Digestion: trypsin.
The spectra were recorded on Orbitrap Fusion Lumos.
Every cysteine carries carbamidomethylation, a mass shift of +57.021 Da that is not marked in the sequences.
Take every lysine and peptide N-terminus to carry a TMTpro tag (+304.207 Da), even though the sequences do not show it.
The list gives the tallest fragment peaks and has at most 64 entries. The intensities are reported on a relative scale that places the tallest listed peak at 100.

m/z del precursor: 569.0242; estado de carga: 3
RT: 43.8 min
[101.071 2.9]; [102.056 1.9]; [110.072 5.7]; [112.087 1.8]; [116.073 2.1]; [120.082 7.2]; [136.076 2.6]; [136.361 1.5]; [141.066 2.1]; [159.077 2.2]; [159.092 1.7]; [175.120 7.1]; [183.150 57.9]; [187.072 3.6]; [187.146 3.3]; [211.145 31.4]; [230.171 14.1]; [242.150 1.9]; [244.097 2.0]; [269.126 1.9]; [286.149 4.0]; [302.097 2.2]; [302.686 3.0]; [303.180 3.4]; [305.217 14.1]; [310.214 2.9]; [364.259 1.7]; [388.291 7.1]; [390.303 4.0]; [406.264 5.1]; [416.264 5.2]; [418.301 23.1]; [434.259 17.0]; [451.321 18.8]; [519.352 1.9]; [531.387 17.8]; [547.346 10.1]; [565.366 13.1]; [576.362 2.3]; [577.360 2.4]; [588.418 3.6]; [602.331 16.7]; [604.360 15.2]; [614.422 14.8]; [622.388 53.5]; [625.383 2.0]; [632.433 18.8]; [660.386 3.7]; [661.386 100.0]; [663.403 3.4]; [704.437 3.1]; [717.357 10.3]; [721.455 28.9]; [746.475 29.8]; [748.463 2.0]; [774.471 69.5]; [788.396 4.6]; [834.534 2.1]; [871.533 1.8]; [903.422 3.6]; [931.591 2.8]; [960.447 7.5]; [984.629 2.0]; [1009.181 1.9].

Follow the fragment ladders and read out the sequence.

The precursor m/z of 569.0242 at charge 3+ translates to a neutral mass of 1704.051 Da.

y series, C-terminal residue first, counted from water plus a proton (19.018):
y1 451.321: +432.303 = K(+304.21)
y2 565.366: +114.045 = N
y3 622.388: +57.022 = G
y4 721.455: +99.067 = V
y5 834.534: +113.079 = L/I
y6 931.591: +97.057 = P
The gap from the last y ion to the whole peptide (MH+) is 773.47, which corresponds to a gap, not read here

Reading the b ions from the N-terminus, with a proton (1.007) as the start:
b1 434.259: +433.252 = E with the terminal +304.21
b2 547.346: +113.087 = L/I
b3 604.360: +57.014 = G
b4 661.386: +57.026 = G
b5 774.471: +113.085 = L/I
b6 871.533: +97.062 = P

This spectrum was matched to ELGGIPIVGNK, which has a computed mass of 1704.043 Da. The masses do not tell L from I, so that choice is not read from the ladders.

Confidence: 99%
Annotated peaks: 451.321 is y1; 565.366 is y2; 622.388 is y3; 721.455 is y4; 834.534 is y5; 931.591 is y6; 434.259 is b1; 547.346 is b2; 604.360 is b3; 661.386 is b4; 774.471 is b5; 871.533 is b6; 303.180 is y3-NH3++; 704.437 is y4-NH3; 406.264 is a1; 519.352 is a2; 576.362 is a3; 746.475 is a5; 183.150 is int IP-CO; 211.145 is int IP; 310.214 is int PIV; 102.056 is imm(E); 305.217 is tag ion